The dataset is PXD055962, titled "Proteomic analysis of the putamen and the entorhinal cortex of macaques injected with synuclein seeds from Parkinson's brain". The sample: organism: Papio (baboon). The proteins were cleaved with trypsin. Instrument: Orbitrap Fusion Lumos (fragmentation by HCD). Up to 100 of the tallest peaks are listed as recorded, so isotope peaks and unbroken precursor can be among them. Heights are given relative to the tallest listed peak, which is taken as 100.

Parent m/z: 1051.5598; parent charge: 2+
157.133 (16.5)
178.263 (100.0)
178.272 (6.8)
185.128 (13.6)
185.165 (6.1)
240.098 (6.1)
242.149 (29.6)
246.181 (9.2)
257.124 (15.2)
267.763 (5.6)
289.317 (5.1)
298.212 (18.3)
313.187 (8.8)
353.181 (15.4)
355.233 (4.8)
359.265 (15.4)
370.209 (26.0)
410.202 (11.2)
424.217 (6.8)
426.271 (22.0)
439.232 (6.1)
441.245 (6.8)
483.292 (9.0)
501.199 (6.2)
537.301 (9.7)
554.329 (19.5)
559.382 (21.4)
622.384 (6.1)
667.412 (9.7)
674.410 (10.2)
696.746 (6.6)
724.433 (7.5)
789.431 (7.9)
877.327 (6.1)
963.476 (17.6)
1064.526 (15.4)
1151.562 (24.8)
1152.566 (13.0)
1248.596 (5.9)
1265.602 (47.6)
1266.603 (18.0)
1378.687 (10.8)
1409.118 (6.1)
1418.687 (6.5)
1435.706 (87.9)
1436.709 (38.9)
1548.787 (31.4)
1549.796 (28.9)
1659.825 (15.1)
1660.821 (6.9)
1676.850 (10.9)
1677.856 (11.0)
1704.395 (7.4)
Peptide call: AILQQLGLNSTC(+71.04)DDSILVK (high)
Theoretical neutral mass: 2101.1089 Da
Backbone bonds with an ion: 15 of 18
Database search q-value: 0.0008
Observed mass: 2101.105 Da
Residues the ladder does not order: A1-I2, S15-I16, V18-K19
What each peak is: 246.181: y2, 359.265: y3, 559.382: y5, 674.410: y6, 789.431: y7, 963.476: y8, 1064.526: y9, 1151.562: y10, 1265.602: y11, 1378.687: y12, 1435.706: y13, 1548.787: y14, 1676.850: y15, 185.128: b2, 298.212: b3, 426.271: b4, 554.329: b5, 667.412: b6, 724.433: b7, 1418.687: y13-NH3, 1659.825: y15-NH3, 537.301: b5-NH3, 157.133: a2, 242.149: int LQ, 257.124: int QQ, 355.233: int ILQ, 370.209: int LQQ, 483.292: int ILQQ, 1152.566: y10 isotope, 1266.603: y11 isotope, 1436.709: y13 isotope, 1549.796: y14 isotope, 1660.821: y15-NH3 isotope, 1677.856: y15 isotope